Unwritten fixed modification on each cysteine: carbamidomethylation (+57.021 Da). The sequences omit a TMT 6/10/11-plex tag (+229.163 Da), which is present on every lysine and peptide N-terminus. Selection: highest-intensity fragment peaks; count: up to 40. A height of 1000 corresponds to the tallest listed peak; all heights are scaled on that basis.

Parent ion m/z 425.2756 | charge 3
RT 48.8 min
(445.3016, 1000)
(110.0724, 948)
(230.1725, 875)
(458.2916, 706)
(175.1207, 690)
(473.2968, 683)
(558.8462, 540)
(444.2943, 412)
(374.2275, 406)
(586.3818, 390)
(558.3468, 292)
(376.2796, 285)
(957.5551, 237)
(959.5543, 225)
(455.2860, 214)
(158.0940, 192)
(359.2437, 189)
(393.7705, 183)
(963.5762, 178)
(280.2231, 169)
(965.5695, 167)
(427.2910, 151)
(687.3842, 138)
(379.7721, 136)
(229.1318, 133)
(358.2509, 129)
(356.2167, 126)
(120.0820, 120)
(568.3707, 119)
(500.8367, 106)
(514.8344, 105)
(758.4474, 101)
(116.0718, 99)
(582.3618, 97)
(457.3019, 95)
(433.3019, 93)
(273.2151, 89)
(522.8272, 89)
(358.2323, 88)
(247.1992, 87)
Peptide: KQAEIAR, near certain
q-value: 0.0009 | From protein: histidine kinase (Dhaf_1253, B8G195) | Protein positions: 284-290 | Protein's organism: Desulfitobacterium hafniense | Precursor neutral mass: 1272.805 Da
Matched peaks:
tag ion 230.1725
b(4)^2+ 458.2916
y(1) 175.1207
y(1)-NH3 158.0940
y(3) 359.2437
b(3)^2+ 393.7705
y(6) 687.3842
y(2)-NH3 229.1318
b(2)^2+ 358.2509
b(5)^2+ 514.8344

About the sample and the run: Source organism: Desulfitobacterium hafniense DCB-2. Experimental condition: strain: DCB-2; material: cells; extract: OFF-Gel peptide fraction; fraction: 12. For digestion, trypsin was used. Instrument: Orbitrap Fusion Lumos, HCD.